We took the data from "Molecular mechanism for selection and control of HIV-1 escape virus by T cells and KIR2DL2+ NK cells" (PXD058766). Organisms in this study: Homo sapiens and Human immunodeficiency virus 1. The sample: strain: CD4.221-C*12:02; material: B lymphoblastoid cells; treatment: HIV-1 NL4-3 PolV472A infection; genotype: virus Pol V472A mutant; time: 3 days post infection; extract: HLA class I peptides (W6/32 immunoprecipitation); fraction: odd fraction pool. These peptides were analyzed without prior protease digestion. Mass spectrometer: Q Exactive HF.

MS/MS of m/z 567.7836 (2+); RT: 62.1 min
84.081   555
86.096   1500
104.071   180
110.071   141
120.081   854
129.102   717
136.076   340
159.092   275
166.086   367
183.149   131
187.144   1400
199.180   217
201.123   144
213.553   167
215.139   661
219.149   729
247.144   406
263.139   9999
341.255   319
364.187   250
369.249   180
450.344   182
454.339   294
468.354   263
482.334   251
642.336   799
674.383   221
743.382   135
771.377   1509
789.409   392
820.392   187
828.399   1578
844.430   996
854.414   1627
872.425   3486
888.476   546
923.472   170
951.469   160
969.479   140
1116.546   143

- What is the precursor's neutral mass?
  From (m/z − 1.00728) × 2 we get 1133.553 Da.

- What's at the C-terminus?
  F = phenylalanine.

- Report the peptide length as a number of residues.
  Length: 9 residues.

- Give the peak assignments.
  y2 263.139 | b7 872.425 | b7-H2O 854.414 | b6 771.377 | imm L/I 86.096 | a7 844.430 | imm F 120.081 | b5 642.336 | y1 166.086 | imm W 159.092 | y3 364.187 | b8-H2O 951.469 | b8 969.479 | a6 743.382

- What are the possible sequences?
  WARLDETPF, probability 99%

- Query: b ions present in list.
  b5, b6, b7 and b8.

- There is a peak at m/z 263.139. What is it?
  The signal at m/z 263.139 is annotated y2: the last 2 residues (PF), charge 1+.

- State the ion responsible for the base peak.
  What appears at m/z 263.139 is y2, namely the last 2 residues (PF), charge 1+.